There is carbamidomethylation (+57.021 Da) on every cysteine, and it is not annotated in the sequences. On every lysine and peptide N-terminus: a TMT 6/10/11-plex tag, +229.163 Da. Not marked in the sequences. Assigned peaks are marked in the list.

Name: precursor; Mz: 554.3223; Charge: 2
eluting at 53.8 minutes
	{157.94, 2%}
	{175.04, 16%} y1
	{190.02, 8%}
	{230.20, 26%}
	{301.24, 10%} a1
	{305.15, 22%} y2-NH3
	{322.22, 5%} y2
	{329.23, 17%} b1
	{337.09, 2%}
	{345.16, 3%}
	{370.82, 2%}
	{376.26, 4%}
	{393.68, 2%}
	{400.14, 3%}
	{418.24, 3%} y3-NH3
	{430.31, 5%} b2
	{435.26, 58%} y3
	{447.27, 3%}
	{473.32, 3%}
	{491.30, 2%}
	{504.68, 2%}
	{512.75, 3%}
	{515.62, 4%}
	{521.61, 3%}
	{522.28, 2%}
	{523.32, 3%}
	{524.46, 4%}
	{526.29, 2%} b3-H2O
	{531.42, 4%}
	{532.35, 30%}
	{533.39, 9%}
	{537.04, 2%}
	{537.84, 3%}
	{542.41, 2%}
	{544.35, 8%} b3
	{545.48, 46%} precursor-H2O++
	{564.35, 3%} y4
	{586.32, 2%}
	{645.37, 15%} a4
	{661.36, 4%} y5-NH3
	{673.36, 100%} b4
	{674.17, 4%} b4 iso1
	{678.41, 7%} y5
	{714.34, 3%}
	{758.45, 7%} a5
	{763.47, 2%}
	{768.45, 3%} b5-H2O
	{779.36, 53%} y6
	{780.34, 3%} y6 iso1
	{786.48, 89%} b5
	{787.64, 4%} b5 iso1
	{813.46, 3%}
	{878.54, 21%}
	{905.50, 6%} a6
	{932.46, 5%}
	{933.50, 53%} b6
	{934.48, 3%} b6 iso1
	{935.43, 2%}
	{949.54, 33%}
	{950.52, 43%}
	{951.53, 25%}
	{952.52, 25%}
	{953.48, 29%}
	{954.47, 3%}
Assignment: VTNEIFR, probability 0.99
Formula: C47[13C]4H83N12[15N]O14; Precursor mass error: +1.2 ppm; Bond coverage: 6 of 6; From protein: Bromodomain adjacent to zinc finger domain protein 1A (BAZ1A, Q9NRL2); Position in protein: 29-35; Measured neutral mass: 1106.630 Da; Stretches of unproven order: none

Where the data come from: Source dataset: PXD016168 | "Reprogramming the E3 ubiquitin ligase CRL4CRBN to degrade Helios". The specimen is from Homo sapiens. Sample details: run type: fraction series; strain: Jurkat; material: cells; health: T-cell acute lymphoblastic leukemia cell line; time: 4 hours; tmt channels: vehicle (DMSO) x3, ALV1 1 µM, ALV2 1 µM; fraction: 3. The enzyme used for digestion was trypsin. Run on Orbitrap Fusion Lumos, fragmented with CID. Expect fragment mass errors of up to 0.5 m/z.